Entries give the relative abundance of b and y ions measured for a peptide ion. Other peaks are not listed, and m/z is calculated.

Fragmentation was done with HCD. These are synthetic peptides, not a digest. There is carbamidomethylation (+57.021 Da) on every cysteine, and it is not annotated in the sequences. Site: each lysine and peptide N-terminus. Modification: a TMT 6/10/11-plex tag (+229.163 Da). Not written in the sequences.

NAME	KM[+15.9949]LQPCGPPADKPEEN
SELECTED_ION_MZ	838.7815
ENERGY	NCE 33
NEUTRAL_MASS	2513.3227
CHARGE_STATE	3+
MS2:
- 133.0608	2 "y1"
- 294.2177	4 "b1(2+)"
- 367.7354	7 "b2(2+)"
- 424.2774	16 "b3(2+)"
- 488.1987	14 "y4"
- 488.3067	100 "b4(2+)"
- 536.8331	4 "b5(2+)"
- 564.7903	7 "y8(2+)"
- 587.4281	16 "b1"
- 616.8484	23 "b6(2+)"
- 641.8275	8 "y10(2+)"
- 645.3591	35 "b7(2+)"
- 693.8856	6 "b8(2+)"
- 734.4635	3 "b2"
- 770.3692	28 "y12(2+)"
- 835.4440	17 "b11(2+)"
- 845.4566	45 "y5"
- 847.5475	6 "b3"
- 960.4836	11 "y6"
- 975.6061	28 "b4"
- 1031.5206	5 "y7"
- 1128.5735	26 "y8"
- 1232.6896	3 "b6"
- 1282.6477	16 "y10"
- 1289.7111	4 "b7"
- 1442.6783	2 "y11"
- 1539.7311	7 "y12"

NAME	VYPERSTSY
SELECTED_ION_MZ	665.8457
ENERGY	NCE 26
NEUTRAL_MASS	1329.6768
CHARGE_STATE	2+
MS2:
- 182.0812	12 "y1"
- 269.1132	28 "y2"
- 329.2386	100 "b1"
- 437.7528	35 "b5(2+)"
- 481.2689	14 "b6(2+)"
- 492.3019	77 "b2"
- 531.7927	15 "b7(2+)"
- 575.3087	42 "b8(2+)"
- 613.2940	36 "y5"
- 718.3973	59 "b4"
- 839.3893	70 "y7"
- 1002.4527	93 "y8"

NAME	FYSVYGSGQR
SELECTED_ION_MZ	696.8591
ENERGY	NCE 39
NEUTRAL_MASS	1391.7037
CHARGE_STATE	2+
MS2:
- 175.1190	100 "y1"
- 303.1775	6 "y2"
- 360.1990	11 "y3"
- 377.2386	95 "b1"
- 447.2310	9 "y4"
- 504.2525	26 "y5"
- 540.3019	43 "b2"
- 627.3340	96 "b3"
- 667.3158	32 "y6"
- 726.4024	87 "b4"
- 766.3842	18 "y7"
- 853.4163	43 "y8"
- 889.4657	31 "b5"
- 946.4872	29 "b6"
- 1016.4796	68 "y9"
- 1033.5192	21 "b7"
- 1090.5406	9 "b8"
- 1218.5992	18 "b9"

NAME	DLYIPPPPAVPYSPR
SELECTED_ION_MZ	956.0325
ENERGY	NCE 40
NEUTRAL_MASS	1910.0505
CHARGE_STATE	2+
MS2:
- 175.1190	5 "y1"
- 272.1717	9 "y2"
- 345.1971	100 "b1"
- 359.2037	4 "y3"
- 443.7427	2 "y8(2+)"
- 458.2812	98 "b2"
- 492.2691	9 "y9(2+)"
- 540.7955	2 "y10(2+)"
- 589.3218	2 "y11(2+)"
- 619.3198	17 "y5"
- 621.3445	85 "b3"
- 718.3882	2 "y6"
- 734.4286	15 "b4"
- 789.4254	1 "y7"
- 886.4781	6 "y8"
- 983.5309	10 "y9"
- 1080.5836	11 "y10"
- 1177.6365	42 "y11"
- 1290.7205	4 "y12"
- 1453.7838	2 "y13"
- 1566.8679	2 "y14"

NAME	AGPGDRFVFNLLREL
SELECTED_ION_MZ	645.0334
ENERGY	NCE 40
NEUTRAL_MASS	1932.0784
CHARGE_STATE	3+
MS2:
- 120.0811	69 "immonium F"
- 132.1019	11 "y1"
- 301.2073	22 "b1"
- 358.2288	33 "b2"
- 392.2192	32 "b6(2+)"
- 417.2456	8 "y3"
- 465.7534	8 "b7(2+)"
- 512.3030	17 "b4"
- 515.2876	20 "b8(2+)"
- 530.3297	17 "y4"
- 588.8218	33 "b9(2+)"
- 627.3300	44 "b5"
- 643.4138	14 "y5"
- 645.8433	100 "b10(2+)"
- 653.8851	28 "y10(2+)"
- 702.3853	33 "b11(2+)"
- 757.4567	18 "y6"
- 758.9273	18 "b12(2+)"
- 788.4357	4 "y13(2+)"
- 816.9465	8 "y14(2+)"
- 904.5251	40 "y7"
- 1003.5935	21 "y8"
- 1150.6619	18 "y9"

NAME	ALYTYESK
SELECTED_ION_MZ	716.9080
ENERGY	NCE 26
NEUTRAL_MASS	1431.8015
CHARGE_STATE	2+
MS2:
- 301.2073	91 "b1"
- 376.2757	16 "y1"
- 414.2914	100 "b2"
- 463.3078	89 "y2"
- 577.3547	94 "b3"
- 592.3503	43 "y3"
- 678.4024	51 "b4"
- 755.4137	55 "y4"
- 841.4657	12 "b5"
- 856.4614	91 "y5"
- 970.5083	57 "b6"
- 1019.5247	79 "y6"
- 1057.5403	31 "b7"
- 1132.6088	72 "y7"

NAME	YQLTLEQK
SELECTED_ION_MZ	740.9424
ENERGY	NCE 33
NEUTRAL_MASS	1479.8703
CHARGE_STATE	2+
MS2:
- 376.2757	60 "y1"
- 393.2336	90 "b1"
- 504.3343	79 "y2"
- 521.2921	100 "b2"
- 633.3769	49 "y3"
- 634.3762	72 "b3"
- 735.4238	59 "b4"
- 746.4610	44 "y4"
- 847.5087	60 "y5"
- 848.5079	55 "b5"
- 960.5927	35 "y6"
- 977.5505	40 "b6"
- 1088.6512	31 "y7"
- 1105.6091	15 "b7"